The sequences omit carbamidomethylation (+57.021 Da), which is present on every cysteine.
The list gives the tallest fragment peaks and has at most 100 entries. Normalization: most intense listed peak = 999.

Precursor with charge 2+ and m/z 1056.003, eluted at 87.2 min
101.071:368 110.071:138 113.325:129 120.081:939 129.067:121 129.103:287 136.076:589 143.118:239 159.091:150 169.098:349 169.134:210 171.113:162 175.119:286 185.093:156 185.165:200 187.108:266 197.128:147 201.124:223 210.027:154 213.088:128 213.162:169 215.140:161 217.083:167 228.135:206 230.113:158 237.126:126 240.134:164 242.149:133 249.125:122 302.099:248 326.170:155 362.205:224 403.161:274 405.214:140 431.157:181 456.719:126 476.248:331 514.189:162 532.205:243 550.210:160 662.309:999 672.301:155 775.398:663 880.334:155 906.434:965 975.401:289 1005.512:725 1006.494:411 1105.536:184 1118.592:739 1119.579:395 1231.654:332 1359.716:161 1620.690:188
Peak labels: Q immonium 101.07 | F immonium 120.08 | y1-H2O 129.10 | int. LG-CO 143.12 | int. LG 171.11 | int. IV-CO 185.17 | y2-NH3 187.11 | int. IV 213.16 | int. TD 217.08 | int. QI 242.15 | int. FT 249.13 | b3 302.10 | y4 362.21 | b4-H2O 431.16 | y5 476.25 | b5-H2O 532.21 | b5 550.21 | y7 662.31 | y8 775.40 | b8 880.33 | y9 906.43 | b9-H2O 975.40 | y10 1005.51 | y11 1118.59 | y12 1231.65 | y13 1359.72
Peptide matches:
- EGDFTDSQIIVMLGENGTGK - 99%
Modified residues: none | Cleavages seen: 11 of 19 | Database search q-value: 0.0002 | From protein: ABC transporter E family member 2 (AXG93_242s1020, A0A176VNR2) | Neutral mass: 2109.991 Da | Residues the ladder does not order: E1-D3, F4-T5, D6-S7, G14-E15, G17-K20

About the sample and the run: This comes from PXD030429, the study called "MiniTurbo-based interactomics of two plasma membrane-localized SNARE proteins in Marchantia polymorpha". Taxonomy: Marchantia polymorpha. The protease here was trypsin. Instrument: Q Exactive, HCD.